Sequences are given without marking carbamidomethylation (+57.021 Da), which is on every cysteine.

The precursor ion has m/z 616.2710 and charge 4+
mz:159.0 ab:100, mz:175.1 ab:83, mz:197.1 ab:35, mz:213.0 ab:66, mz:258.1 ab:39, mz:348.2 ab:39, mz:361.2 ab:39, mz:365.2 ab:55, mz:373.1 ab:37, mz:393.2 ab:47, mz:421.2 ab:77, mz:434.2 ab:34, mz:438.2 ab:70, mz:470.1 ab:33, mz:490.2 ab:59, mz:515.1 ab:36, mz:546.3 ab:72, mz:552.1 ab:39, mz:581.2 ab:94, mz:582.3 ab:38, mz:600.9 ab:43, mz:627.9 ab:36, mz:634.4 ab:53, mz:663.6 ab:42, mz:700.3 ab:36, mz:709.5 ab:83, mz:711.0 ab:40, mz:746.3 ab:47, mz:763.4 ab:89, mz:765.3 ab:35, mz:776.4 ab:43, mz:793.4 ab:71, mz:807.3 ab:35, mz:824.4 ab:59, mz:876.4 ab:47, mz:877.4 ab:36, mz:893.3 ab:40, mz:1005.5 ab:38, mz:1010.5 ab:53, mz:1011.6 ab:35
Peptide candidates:
1. RTYCPDWDDKDWDYGKWR, secure
Modifications: only the fixed ones
Molecular formula: C111H148N30O33S
Monoisotopic mass: 2461.0546 Da
Intensity explained: 48%
Bond coverage: 12 of 17
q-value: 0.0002
Protein match: Dual specificity protein kinase CLK1 (CLK1, P49759)
Location: 6-23
Precursor neutral mass: 2461.055 Da
Stretches of unproven order: R1-T2, D8-D11, G15-K16
Labelled peaks: 175.1 [y1] | 361.2 [y2] | 546.3 [y4] | 709.5 [y5] | 824.4 [y6] | 1010.5 [y7] | 893.3 [y13^2] | 258.1 [b2] | 421.2 [b3] | 581.2 [b4] | 793.4 [b6] | 490.2 [b7^2] | 393.2 [a3] | 159.0 [immonium W] | 582.3 [b4 iso1] | 1011.6 [y7 iso1]

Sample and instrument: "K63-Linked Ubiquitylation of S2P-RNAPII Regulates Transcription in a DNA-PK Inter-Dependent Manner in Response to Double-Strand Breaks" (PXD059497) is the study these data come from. The sample derives from Homo sapiens. Recorded for this sample: strain: U2OS; material: cell lysate immunoprecipitate; treatment: neocarzinostatin; time: 2 h; antibody: S2P-RNAPII; extract: immunoprecipitation, on-bead digestion. Digestion of the proteins employed trypsin. Peptides were fragmented with HCD and the spectra were recorded on Orbitrap Fusion Lumos. Fragment m/z values are accurate only to about 0.5.